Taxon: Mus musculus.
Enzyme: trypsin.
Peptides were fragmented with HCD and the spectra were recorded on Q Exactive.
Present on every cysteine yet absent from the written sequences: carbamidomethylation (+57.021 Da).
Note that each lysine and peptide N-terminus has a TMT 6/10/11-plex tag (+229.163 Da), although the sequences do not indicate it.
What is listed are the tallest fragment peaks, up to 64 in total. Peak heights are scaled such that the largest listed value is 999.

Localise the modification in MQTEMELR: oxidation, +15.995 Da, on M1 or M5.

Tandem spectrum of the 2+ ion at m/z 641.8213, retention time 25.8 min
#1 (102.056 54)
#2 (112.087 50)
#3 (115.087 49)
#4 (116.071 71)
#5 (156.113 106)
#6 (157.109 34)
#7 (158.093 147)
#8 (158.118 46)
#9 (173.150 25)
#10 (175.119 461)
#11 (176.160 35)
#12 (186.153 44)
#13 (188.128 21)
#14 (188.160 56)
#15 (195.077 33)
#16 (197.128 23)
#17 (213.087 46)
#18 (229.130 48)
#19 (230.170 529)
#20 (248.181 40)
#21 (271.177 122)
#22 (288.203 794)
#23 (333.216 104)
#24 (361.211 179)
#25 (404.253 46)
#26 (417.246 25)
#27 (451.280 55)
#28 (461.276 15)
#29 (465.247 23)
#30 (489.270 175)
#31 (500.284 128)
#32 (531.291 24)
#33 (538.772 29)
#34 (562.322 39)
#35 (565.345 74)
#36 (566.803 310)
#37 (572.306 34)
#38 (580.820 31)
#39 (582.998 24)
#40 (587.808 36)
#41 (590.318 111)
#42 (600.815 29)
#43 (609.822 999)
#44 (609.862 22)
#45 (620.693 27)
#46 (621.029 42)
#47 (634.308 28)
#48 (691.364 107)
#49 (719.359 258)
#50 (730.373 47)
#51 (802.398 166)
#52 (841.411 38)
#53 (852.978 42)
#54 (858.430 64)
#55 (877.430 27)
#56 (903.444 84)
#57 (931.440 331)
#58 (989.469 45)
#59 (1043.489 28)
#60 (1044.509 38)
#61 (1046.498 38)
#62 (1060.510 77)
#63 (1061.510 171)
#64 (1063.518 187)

The location is M5: MQTEM[Oxidation]ELR. b1 at 361.211, b2 at 489.270 and b4 at 719.359: consistent with M5, not with M1.

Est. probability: 0.99
Peak identities: Imm-E (102.056), Imm-R-NH3 (112.087), y1-H2O (157.109), y1-NH3 (158.093), y1 (175.119), tag ion (230.170), y2-NH3 (271.177), y2 (288.203), a1 (333.216), b1 (361.211), y3 (417.246), a2 (461.276), b2 (489.270), y4-CH4SO (500.284), a3 (562.322), b3-H2O (572.306), b3 (590.318), prec-CH4SO++ (609.822), a4 (691.364), b4 (719.359), y6-CH4SO (730.373), b5-CH4SO (802.398), y7-CH4SO (858.430), b6-CH4SO (931.440)